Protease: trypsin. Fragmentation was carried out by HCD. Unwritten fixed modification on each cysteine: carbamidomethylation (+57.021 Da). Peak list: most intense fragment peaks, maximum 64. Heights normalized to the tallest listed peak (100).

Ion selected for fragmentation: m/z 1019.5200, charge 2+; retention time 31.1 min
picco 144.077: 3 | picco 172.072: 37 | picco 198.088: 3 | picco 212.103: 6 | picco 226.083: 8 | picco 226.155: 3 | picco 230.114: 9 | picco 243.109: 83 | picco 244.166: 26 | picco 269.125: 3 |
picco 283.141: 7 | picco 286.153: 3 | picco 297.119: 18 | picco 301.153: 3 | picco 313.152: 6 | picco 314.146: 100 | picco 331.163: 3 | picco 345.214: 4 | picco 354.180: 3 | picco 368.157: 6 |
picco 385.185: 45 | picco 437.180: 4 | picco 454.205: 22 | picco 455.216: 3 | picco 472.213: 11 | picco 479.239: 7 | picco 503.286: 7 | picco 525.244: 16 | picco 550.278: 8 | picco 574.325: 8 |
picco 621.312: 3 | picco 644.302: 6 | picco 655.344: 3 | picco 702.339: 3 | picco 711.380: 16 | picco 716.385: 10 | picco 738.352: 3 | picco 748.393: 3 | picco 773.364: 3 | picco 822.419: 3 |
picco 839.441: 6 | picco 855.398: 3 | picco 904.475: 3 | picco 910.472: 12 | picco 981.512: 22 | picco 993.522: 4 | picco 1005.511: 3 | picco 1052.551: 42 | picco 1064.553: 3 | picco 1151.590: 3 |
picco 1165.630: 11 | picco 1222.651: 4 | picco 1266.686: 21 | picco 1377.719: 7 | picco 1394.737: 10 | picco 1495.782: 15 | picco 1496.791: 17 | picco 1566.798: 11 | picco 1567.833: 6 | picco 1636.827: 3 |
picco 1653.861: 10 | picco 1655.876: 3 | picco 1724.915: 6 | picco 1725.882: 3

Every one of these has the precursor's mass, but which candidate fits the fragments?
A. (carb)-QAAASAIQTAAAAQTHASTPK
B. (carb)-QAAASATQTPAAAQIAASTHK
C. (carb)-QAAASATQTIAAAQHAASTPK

C
Matched b and y ions by option: 13 for A, 14 for B and 22 for C.

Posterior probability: 0.99
Annotated peaks: 314.146 = b3, 243.109 = b2, 385.185 = b4, 1052.551 = y11, 172.072 = b1, 244.166 = y2, 454.205 = b5-H2O, 981.512 = y10, 1266.686 = y13, 297.119 = b3-NH3, 1496.791 = y15 M+1, 711.380 = y7, 525.244 = b6-H2O, 1495.782 = y15, 910.472 = y9, 1165.630 = y12, 472.213 = b5, 1653.861 = y17, 1394.737 = y14, 230.114 = internal-TQ, 226.083 = b2-NH3, 574.325 = y6, 283.141 = internal-ATQ-H2O, 503.286 = y5, 1377.719 = y14-NH3, 313.152 = internal-TQT-H2O, 368.157 = b4-NH3, 644.302 = b7, 212.103 = internal-TQ-H2O, 1724.915 = y18, 839.441 = y8, 345.214 = y3, 301.153 = internal-ATQ, 144.077 = a1, 1636.827 = y17-NH3, 286.153 = a3, 331.163 = internal-TQT, 226.155 = y2-H2O, 855.398 = b9-H2O, 822.419 = y8-NH3, 748.393 = y15(2+)